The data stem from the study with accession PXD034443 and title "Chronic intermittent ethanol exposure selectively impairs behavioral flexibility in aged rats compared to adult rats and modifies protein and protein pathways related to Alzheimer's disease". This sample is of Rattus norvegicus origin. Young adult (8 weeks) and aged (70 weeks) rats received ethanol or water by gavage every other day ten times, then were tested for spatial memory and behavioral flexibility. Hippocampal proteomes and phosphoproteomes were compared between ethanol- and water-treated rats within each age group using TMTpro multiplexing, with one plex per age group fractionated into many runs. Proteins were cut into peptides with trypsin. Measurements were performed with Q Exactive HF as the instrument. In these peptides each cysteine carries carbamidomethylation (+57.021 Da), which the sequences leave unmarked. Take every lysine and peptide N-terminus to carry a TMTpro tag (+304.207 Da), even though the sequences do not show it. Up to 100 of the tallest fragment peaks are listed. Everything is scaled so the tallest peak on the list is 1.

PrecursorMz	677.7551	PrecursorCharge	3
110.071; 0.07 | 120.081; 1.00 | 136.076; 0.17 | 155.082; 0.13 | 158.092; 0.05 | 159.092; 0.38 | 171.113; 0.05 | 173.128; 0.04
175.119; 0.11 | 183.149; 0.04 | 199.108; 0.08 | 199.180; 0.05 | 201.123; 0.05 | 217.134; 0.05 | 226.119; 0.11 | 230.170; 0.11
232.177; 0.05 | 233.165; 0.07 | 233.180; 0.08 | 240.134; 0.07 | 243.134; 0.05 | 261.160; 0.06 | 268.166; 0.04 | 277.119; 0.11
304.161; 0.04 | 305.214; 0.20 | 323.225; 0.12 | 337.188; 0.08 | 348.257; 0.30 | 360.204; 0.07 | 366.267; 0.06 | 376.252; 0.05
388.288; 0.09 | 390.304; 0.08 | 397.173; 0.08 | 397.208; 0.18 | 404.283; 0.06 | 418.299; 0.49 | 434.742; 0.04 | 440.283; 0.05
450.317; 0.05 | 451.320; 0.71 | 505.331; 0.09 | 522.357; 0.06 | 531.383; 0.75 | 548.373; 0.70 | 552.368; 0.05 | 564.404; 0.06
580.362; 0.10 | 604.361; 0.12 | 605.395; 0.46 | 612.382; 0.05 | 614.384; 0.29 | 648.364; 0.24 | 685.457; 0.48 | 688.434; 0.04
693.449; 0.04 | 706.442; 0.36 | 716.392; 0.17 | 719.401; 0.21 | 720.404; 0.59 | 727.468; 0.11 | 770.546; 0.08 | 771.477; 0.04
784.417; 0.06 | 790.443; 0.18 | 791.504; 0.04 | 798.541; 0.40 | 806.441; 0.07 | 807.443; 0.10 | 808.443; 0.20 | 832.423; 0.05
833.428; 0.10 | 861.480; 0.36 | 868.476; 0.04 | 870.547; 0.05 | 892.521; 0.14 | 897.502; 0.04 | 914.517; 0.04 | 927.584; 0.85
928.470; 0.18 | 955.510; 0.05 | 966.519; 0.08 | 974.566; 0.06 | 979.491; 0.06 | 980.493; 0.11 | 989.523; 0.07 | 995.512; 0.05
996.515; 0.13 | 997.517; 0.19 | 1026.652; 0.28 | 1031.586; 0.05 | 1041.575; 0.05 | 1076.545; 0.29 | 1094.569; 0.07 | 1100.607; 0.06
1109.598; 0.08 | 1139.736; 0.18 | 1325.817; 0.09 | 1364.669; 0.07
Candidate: LLPGIEVLWTGPK
Confidence: 99%
PTMs: only the fixed ones
Theoretical neutral mass: 2030.2425 Da
Intensity explained: 45%
Bond coverage: 11 of 12
Residues the ladder does not order: P3-G4
Ions assigned:
155.082 → int. PG
159.092 → immonium W
171.113 → int. GI
243.134 → int. IE
268.166 → int. LPG
305.214 → cleaved tag
390.304 → a1
397.208 → int. PGIE
418.299 → b1
451.320 → y1
531.383 → b2
548.373 → y2
605.395 → y3
685.457 → b4
688.434 → y4-18
706.442 → y4
770.546 → a5
798.541 → b5
892.521 → y5
927.584 → b6
1026.652 → b7
1139.736 → b8
1325.817 → b9